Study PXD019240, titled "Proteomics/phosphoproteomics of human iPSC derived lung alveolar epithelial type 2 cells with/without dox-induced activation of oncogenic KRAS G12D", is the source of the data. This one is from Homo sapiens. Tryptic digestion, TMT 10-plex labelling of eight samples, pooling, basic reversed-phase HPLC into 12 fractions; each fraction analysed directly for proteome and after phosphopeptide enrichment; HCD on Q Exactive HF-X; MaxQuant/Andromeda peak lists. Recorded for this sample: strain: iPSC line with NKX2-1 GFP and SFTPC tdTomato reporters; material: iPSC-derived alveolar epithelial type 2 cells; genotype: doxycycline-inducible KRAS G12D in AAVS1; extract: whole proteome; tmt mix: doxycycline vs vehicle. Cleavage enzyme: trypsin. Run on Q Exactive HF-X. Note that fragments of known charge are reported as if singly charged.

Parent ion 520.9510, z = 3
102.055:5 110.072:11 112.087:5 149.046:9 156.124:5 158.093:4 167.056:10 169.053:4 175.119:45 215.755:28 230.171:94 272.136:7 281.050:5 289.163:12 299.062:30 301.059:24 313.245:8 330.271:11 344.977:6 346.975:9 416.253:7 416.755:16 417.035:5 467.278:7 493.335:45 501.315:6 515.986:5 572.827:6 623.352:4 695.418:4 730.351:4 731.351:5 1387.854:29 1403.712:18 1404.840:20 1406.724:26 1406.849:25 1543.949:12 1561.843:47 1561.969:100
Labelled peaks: [(175.12, "y1"), (289.16, "y2"), (730.35, "y6"), (416.25, "b3(2+)"), (158.09, "y1-17"), (272.14, "y2-17"), (102.06, "imm. E"), (112.09, "imm. R-17"), (230.17, "intact tag")]
Shortlist:
1) [TMT6plex]-EK[TMT6plex]DTPNENR - 0.90
Modified residues: a TMT 6/10/11-plex tag on the N-terminus and a TMT 6/10/11-plex tag on K2
Formula: C59[13C]8H111N17[15N]2O23
Precursor error: +0.2 ppm
Intensity explained: 25%
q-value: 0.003
Protein match: Polycomb protein SUZ12 (SUZ12, Q15022)
Protein positions: 415-423
Taxon: Homo sapiens
Precursor neutral mass: 1559.831 Da